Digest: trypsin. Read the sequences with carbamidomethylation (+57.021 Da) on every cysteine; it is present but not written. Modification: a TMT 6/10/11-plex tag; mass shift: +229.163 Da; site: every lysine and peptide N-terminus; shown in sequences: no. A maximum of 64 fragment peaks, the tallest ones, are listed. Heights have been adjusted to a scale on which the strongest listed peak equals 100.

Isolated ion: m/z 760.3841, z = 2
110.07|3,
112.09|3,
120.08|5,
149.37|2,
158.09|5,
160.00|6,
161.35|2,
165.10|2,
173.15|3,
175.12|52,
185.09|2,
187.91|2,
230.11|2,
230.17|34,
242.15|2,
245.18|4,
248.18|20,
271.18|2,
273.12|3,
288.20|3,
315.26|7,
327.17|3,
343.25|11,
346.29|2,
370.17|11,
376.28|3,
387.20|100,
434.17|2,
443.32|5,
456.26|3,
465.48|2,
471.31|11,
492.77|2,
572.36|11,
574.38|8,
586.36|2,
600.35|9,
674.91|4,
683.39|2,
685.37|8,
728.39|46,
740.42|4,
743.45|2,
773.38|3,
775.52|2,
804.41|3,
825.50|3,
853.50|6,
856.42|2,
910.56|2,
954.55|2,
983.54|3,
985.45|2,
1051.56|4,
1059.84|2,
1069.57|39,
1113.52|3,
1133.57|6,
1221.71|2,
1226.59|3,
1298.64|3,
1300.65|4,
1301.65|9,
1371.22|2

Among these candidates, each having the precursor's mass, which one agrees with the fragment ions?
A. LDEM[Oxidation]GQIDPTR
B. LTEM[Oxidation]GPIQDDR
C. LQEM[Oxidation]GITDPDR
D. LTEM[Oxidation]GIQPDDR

Best fit: C
The counts of b and y ions that match are 2 for A, 2 for B, 8 for C and 2 for D.

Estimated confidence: secure
Interpreted peaks:
- y1, 175.12
- y3, 387.20
- y7, 773.38
- b1, 343.25
- b2, 471.31
- b3, 600.35
- b5, 804.41
- b8, 1133.57
- y1-17, 158.09
- y2-17, 273.12
- y3-17, 370.17
- y8-64, 856.42
- y9-64, 985.45
- y10-64, 1113.52
- b4-64, 683.39
- b5-64, 740.42
- b6-64, 853.50
- b7-64, 954.55
- b8-64, 1069.57
- a1, 315.26
- a2, 443.32
- a3, 572.36
- prec-64^2+, 728.39
- immonium R-17, 112.09
- whole tag, 230.17